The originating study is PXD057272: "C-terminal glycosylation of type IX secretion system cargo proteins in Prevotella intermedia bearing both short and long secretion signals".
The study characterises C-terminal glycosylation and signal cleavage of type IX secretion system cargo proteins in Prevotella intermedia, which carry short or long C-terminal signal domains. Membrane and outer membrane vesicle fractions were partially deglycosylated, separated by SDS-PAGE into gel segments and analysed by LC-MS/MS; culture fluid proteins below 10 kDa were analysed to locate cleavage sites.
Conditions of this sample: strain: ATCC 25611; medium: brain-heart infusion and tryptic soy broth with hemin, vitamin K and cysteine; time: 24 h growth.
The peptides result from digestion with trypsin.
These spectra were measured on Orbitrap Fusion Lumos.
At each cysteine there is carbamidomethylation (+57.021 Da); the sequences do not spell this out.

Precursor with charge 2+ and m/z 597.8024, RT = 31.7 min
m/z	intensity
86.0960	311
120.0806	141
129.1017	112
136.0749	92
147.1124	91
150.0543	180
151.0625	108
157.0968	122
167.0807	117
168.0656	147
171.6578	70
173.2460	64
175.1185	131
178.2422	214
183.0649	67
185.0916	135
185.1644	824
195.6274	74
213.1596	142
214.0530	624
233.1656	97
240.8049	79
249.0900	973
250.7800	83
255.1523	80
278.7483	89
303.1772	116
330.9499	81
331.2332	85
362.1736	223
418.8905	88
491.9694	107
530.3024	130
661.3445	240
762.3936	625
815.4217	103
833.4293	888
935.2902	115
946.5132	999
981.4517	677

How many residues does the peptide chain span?
It has 10 residues.

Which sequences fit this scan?
TM[+15.9949]IATMLNQR
Certainty: almost certain
Also possible: none

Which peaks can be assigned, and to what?
mz,ion
86.0960,immonium L/I
175.1185,y1
185.0916,b2-64
249.0900,b2
303.1772,y2
362.1736,b3
530.3024,y4
661.3445,y5
762.3936,y6
815.4217,y7-18
833.4293,y7
946.5132,y8

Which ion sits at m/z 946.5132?
mz=946.5132; ion=y8; description=the last 8 residues (IATMLNQR), charge 1+

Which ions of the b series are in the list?
b2 and b3.

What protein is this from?
Peptidase M16 (CTM46_03075, A0A2D3LIZ2), residues 309 to 318; the same sequence is also encoded elsewhere (other genes: 1).

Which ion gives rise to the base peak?
The peak at m/z 946.5132 is the ion y8, which here means the last 8 residues (IATMLNQR), charge 1+.